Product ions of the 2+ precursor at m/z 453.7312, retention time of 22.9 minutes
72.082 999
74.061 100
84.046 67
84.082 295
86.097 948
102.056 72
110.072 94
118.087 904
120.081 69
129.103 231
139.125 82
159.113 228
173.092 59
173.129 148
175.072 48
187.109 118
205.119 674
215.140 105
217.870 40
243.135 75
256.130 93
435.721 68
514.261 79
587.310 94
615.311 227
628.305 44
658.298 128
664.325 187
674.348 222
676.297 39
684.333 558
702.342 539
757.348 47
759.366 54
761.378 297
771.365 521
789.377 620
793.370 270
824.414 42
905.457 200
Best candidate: IERDTSSV (very strong)
PTMs: none
Theoretical neutral mass: 905.4454 Da
Explained intensity: 79%
Bonds covered: 6 of 7
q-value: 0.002
Source protein: RNA polymerase II-associated protein 1 (RPAP1, Q9BWH6)
Measured neutral mass: 905.448 Da
Labelled peaks: immonium V (72.082), immonium T (74.061), immonium E-18 (84.046), immonium L/I (86.097), immonium E (102.056), y1 (118.087), int(SS) (175.072), y2-18 (187.109), y2 (205.119), a2 (215.140), b2 (243.135), b4 (514.261), b5 (615.311), y6 (664.325), a6 (674.348), b6-18 (684.333), b6 (702.342), a7 (761.378), b7-18 (771.365), b7 (789.377), y7 (793.370)

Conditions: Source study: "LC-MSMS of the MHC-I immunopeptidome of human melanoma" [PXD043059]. The specimen is from Homo sapiens. Conditions of this sample: extract: MHC class I immunoprecipitated peptides. Protease treatment was omitted before the peptides were measured. Instrument used: orbitrap.